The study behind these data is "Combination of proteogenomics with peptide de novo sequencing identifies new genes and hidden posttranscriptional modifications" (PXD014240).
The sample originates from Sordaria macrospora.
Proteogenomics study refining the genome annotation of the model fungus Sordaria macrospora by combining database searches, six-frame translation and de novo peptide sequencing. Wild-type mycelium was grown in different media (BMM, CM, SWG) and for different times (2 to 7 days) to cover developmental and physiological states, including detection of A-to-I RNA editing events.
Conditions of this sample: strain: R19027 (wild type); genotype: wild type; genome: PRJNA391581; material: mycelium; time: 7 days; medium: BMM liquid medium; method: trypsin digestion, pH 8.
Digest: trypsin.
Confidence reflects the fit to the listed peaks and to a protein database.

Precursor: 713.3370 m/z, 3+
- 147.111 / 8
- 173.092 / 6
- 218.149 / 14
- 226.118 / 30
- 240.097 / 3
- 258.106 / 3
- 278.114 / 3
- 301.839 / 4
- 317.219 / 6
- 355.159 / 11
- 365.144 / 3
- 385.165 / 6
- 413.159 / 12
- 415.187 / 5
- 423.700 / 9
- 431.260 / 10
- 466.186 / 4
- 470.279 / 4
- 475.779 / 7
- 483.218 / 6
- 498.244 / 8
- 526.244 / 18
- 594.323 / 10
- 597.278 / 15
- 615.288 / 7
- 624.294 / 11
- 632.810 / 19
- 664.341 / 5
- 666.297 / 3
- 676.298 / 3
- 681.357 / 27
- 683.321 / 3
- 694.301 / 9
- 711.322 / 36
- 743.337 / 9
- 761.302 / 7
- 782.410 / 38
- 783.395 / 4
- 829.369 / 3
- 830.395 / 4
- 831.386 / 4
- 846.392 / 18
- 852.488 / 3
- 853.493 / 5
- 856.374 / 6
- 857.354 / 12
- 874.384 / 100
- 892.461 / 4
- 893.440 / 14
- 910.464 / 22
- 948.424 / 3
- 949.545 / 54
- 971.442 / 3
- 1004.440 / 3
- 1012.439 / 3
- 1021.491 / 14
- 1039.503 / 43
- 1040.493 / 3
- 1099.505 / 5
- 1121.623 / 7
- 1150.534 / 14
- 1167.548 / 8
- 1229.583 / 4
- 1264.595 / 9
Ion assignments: 147.111 = y1+, 218.149 = y2+, 226.118 = internal PQ, 240.097 = internal QE-H2O, 258.106 = internal QE, 278.114 = internal NY, 317.219 = y3+, 355.159 = internal PQE, 365.144 = internal SYN, 385.165 = a4+, 413.159 = b4+, 431.260 = y4+, 483.218 = internal PQEQ, 498.244 = a5+, 526.244 = b5+, 594.323 = y5+, 597.278 = b6+, 624.294 = y11-NH3++, 632.810 = y11++, 681.357 = y6+, 694.301 = b7-NH3+, 711.322 = b7+, 782.410 = y7+, 846.392 = a8+, 856.374 = b8-H2O+, 857.354 = b8-NH3+, 874.384 = b8+, 892.461 = y8-H2O+, 893.440 = y8-NH3+, 910.464 = y8+, 971.442 = b9+, 1021.491 = y9-H2O+, 1039.503 = y9+, 1099.505 = b10+, 1150.534 = y10-NH3+, 1167.548 = y10+, 1264.595 = y11+
Candidate: MSGHIANYPQEQTSYNVAK
Match confidence: high
Modifications: none
Molecular formula: C92H140N26O31S
Monoisotopic mass: 2136.9899 Da
Intensity explained: 77%
Backbone bonds with an ion: 15 of 18
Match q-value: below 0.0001
Cleavage: one end was not made by the enzyme
Order not fixed by the main ion series: M1-H4